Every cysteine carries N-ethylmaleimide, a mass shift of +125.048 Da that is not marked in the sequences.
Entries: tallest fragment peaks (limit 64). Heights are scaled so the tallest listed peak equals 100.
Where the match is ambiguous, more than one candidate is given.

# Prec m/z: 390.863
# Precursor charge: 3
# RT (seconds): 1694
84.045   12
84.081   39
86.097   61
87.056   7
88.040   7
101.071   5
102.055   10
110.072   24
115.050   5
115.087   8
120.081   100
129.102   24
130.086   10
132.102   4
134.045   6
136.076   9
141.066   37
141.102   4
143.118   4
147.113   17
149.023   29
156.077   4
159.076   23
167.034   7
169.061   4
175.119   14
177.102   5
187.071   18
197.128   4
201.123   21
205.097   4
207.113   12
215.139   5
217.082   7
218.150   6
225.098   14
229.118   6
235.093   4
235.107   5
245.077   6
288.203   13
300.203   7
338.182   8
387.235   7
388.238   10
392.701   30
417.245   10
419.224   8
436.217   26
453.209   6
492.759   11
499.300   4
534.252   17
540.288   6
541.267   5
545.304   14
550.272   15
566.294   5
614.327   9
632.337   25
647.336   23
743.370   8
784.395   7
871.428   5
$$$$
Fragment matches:
- 147.113: y1 +K
- 218.150: y2 +A
- 419.224: y4 +SN
- 534.252: y5 +D
- 647.336: y6 +I
- 784.395: y7 +H
- 392.701: y7^2
- 871.428: y8 +S
- 436.217: y8^2
- 492.759: y9^2 +L
- 550.272: y10^2 +D
- 187.071: b2 +AD
- 129.102: y1-H2O
- 130.086: y1-NH3
- 201.123: y2-NH3
- 541.267: y10-H2O^2
- 169.061: b2-H2O
- 159.076: a2
- 338.182: internal LSH
- 453.209: internal DLSH
- 84.081: K-NH3 immonium
- 86.097: L/I immonium
- 87.056: N immonium
- 88.040: D immonium
- 110.072: H immonium
Match: ADLSHIDSNAK
Confidence in the match: 99%
Elemental formula: C48H79N15O19 | Monoisotopic mass: 1169.5677 Da | Intensity explained: 48% | Backbone bonds with an ion: 9 of 10 | Organism: Caenorhabditis elegans

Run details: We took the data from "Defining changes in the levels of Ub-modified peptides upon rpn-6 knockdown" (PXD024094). Sample species: Caenorhabditis elegans. The digest was prepared with trypsin. Instrument and fragmentation method: Q Exactive HF, HCD.